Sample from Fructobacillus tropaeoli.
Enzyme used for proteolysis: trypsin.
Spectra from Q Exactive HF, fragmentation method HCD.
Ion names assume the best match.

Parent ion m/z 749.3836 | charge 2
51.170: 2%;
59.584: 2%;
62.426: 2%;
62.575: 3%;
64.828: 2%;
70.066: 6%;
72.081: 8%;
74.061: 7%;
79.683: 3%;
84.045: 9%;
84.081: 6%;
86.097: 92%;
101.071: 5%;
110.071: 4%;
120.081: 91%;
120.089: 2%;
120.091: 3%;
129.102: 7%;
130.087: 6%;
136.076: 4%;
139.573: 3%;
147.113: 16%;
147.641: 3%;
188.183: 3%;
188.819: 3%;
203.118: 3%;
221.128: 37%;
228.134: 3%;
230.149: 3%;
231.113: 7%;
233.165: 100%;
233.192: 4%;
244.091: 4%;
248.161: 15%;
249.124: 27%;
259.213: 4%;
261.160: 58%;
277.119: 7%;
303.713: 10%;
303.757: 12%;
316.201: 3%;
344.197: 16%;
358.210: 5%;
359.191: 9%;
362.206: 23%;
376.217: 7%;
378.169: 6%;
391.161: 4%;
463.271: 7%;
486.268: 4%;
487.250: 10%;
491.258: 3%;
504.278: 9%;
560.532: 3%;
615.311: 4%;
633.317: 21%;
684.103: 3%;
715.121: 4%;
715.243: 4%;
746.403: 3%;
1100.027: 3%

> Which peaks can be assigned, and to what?
147.113 = y1, 248.161 = y2, 376.217 = y3, 504.278 = y4, 633.317 = y5, 746.403 = y6, 261.160 = b2, 362.206 = b3, 129.102 = y1-H2O, 130.087 = y1-NH3, 230.149 = y2-H2O, 358.210 = y3-H2O, 359.191 = y3-NH3, 486.268 = y4-H2O, 487.250 = y4-NH3, 615.311 = y5-H2O, 344.197 = b3-H2O, 491.258 = b4-H2O, 233.165 = a2, 221.128 = int. FT-CO, 228.134 = int. NI, 231.113 = int. FT-H2O, 244.091 = int. EN, 249.124 = int. FT, 277.119 = int. FE, 391.161 = int. FEN, 74.061 = immonium T, 84.045 = immonium E-H2O, 84.081 = immonium K-NH3, 86.097 = immonium L/I, 101.071 = immonium Q, 120.081 = immonium F

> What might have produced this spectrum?
LFTFENIEQQTK (very strong, 99%)

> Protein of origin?
PhoH-like protein (R53137_KAKDMLNK_00663, A0ABN9YQ55), residues 8 to 19 (shared; other genes: 1).

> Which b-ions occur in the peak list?
b2 and b3.

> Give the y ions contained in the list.
y1, y2, y3, y4, y5 and y6.